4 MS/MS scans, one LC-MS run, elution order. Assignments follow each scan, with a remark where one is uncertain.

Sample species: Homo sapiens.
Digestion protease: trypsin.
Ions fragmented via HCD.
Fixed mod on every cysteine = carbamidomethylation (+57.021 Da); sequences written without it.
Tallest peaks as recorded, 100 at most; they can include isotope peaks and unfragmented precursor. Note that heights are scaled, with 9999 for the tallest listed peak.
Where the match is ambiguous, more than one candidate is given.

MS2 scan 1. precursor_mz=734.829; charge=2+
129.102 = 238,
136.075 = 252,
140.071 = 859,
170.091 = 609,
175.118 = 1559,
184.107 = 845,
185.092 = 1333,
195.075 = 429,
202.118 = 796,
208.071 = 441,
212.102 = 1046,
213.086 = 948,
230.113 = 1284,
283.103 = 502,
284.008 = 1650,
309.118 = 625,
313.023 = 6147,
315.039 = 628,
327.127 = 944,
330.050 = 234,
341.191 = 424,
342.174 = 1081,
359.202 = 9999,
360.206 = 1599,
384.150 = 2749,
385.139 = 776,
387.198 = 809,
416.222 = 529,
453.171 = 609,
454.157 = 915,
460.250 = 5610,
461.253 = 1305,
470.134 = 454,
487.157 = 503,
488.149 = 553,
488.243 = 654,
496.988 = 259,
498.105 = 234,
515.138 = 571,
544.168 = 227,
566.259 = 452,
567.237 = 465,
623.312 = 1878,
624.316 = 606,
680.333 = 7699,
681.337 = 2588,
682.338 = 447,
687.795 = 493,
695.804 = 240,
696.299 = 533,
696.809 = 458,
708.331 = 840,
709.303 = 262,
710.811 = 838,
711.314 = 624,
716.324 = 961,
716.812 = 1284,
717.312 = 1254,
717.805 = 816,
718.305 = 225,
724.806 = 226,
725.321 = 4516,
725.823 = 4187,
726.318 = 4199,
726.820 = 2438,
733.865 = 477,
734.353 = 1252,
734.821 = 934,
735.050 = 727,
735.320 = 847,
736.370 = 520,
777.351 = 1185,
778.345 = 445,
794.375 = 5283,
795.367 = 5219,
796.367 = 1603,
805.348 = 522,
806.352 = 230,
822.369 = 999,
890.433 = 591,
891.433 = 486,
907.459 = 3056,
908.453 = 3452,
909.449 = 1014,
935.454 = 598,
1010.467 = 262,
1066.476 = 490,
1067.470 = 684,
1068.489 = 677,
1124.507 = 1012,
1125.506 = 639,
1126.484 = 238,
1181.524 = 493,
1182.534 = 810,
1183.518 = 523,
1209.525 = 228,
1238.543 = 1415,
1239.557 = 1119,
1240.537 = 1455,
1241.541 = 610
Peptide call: QTNGCLNGYTPSR selected as M+1
Chance of being right: 75%
Competing matches: QTN(+0.98)GCLNGYTPSR (confidence 10%)
Fragment ions for the first candidate: 136.075 Imm-Y, 175.118 y1+, 185.092 internal PS, 202.118 a2+, 212.102 b2-H2O+, 213.086 b2-NH3+, 230.113 b2+, 327.127 b3-NH3+, 341.191 y3-H2O+, 342.174 y3-NH3+, 359.202 y3+, 360.206 y3+ isotope, 384.150 b4-NH3+, 460.250 y4+, 461.253 y4+ isotope, 623.312 y5+, 624.316 y5+ isotope, 680.333 y6+, 681.337 y6+ isotope, 682.338 y6+ 2nd isotope, 725.321 precursor-H2O++, 725.823 precursor-H2O++ isotope, 777.351 y7-NH3+, 794.375 y7+, 890.433 y8-NH3+, 891.433 y8-NH3+ isotope, 907.459 y8+, 1124.507 y10+, 1125.506 y10+ isotope, 1238.543 y11+

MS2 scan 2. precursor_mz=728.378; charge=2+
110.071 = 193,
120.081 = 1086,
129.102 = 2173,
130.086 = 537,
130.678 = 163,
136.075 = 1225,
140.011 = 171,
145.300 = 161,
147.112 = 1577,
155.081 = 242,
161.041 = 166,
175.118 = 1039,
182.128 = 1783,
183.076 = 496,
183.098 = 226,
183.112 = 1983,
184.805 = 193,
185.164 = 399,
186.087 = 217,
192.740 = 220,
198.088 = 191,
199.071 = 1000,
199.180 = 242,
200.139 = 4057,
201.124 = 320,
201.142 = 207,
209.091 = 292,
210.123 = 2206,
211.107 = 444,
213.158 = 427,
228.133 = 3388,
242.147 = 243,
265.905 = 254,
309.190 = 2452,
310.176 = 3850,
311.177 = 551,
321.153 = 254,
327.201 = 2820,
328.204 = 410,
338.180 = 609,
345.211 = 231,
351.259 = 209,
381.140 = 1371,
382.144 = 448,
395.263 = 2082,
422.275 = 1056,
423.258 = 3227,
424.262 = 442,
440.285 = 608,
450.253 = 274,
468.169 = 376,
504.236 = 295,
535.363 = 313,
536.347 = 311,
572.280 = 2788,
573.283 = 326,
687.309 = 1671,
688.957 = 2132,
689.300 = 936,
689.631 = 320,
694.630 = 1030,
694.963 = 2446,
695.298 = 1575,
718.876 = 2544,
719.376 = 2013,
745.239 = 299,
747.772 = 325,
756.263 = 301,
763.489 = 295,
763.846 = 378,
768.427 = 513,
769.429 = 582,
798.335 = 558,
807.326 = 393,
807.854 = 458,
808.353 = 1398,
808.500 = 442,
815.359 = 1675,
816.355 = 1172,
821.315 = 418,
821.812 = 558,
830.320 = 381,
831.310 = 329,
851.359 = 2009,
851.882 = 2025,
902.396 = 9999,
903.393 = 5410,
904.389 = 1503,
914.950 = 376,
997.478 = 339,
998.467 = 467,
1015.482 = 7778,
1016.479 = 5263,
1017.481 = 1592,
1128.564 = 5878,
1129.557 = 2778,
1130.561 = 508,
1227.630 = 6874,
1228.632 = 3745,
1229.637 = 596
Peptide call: QVVILSQDSFYR selected as M+1
Chance of being right: 90%
Fragment ions: 120.081 Imm-F, 136.075 Imm-Y, 175.118 y1+, 183.112 internal LS-H2O, 185.164 internal VI-CO, 200.139 a2+, 201.124 internal LS, 201.142 a2+ isotope, 210.123 b2-H2O+, 211.107 b2-NH3+, 213.158 internal VI, 228.133 b2+, 309.190 b3-H2O+, 310.176 b3-NH3+, 311.177 b3-NH3+ isotope, 321.153 y2-NH3+, 327.201 b3+, 328.204 b3+ isotope, 338.180 y2+, 422.275 b4-H2O+, 423.258 b4-NH3+, 424.262 b4-NH3+ isotope, 440.285 b4+, 535.363 b5-H2O+, 536.347 b5-NH3+, 572.280 y4+, 573.283 y4+ isotope, 687.309 y5+, 718.876 precursor-H2O++, 719.376 precursor-H2O++ isotope, 798.335 y6-NH3+, 815.359 y6+, 816.355 y6+ isotope, 902.396 y7+, 903.393 y7+ isotope, 904.389 y7+ 2nd isotope, 997.478 y8-H2O+, 1015.482 y8+, 1016.479 y8+ isotope, 1017.481 y8+ 2nd isotope, 1128.564 y9+, 1227.630 y10+, 1228.632 y10+ isotope, 1229.637 y10+ 2nd isotope

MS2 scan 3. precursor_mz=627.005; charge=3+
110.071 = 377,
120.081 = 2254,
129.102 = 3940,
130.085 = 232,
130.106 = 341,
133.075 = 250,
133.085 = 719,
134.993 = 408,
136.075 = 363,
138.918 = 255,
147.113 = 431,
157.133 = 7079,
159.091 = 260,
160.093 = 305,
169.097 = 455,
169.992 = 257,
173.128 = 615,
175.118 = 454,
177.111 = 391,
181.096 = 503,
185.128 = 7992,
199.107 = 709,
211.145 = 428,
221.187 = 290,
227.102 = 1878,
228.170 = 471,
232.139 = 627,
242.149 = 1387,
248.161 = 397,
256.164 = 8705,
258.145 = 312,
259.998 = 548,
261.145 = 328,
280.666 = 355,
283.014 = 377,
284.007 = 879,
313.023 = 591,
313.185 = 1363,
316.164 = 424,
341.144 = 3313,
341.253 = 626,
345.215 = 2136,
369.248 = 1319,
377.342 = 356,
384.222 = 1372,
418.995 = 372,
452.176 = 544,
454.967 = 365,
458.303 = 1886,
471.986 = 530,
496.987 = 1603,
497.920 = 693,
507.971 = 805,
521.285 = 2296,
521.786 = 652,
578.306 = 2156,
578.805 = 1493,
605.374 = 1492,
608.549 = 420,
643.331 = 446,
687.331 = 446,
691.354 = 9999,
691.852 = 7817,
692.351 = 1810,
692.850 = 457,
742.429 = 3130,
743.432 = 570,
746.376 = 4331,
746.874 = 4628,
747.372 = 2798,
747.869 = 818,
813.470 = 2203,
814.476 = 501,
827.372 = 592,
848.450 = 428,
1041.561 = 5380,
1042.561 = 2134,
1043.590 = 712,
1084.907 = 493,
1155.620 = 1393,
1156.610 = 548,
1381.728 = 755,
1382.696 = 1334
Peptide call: AIALQPENPMAHFLLGR selected as M+1
Chance of being right: 90%
Fragment ions: 110.071 Imm-H, 120.081 Imm-F, 157.133 a2+, 175.118 y1+, 185.128 b2+, 199.107 internal PE-CO, 227.102 internal PE, 228.170 a3+, 232.139 y2+, 242.149 internal LQ, 256.164 b3+, 313.185 internal ALQ, 341.144 internal PEN, 341.253 a4+, 369.248 b4+, 458.303 y4+, 521.285 y9++, 521.786 y9++ isotope, 578.306 y10++, 578.805 y10++ isotope, 605.374 y5+, 691.354 y12++, 691.852 y12++ isotope, 692.351 y12++ 2nd isotope, 692.850 y12++ 3rd isotope, 742.429 y6+, 743.432 y6+ isotope, 746.376 y13-H2O++, 746.874 y13-NH3++, 747.372 y13-NH3++ isotope, 747.869 y13-NH3++ 2nd isotope, 813.470 y7+, 814.476 y7+ isotope, 1041.561 y9+, 1042.561 y9+ isotope

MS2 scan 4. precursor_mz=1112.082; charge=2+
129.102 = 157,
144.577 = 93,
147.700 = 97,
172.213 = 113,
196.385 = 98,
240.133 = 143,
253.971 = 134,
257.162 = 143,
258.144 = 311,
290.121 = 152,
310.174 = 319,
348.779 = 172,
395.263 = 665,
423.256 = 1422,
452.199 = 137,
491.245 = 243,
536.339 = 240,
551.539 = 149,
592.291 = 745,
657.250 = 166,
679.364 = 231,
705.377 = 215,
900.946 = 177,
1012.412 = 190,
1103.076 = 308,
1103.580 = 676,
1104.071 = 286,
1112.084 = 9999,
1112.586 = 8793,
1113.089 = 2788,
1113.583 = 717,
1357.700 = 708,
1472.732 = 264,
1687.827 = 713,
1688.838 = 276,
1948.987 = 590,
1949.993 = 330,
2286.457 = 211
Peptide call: (-17.03)-QVVILSQDSFYRVLTSEQK
Chance of being right: 99%
Fragment ions: 129.102 y1-H2O+, 257.162 y2-H2O+, 258.144 y2-NH3+, 310.174 b3+, 395.263 a4+, 423.256 b4+, 491.245 y4+, 536.339 b5+, 592.291 y5+, 679.364 y11++, 705.377 y6+, 900.946 y15++, 1103.076 precursor-H2O++, 1103.580 precursor-NH3++, 1112.084 precursor++, 1112.586 precursor++ isotope, 1113.089 precursor++ 2nd isotope, 1113.583 precursor++ 3rd isotope, 1357.700 y11+, 1472.732 y12+, 1687.827 y14+, 1688.838 y14+ isotope, 1948.987 b17+, 1949.993 b17+ isotope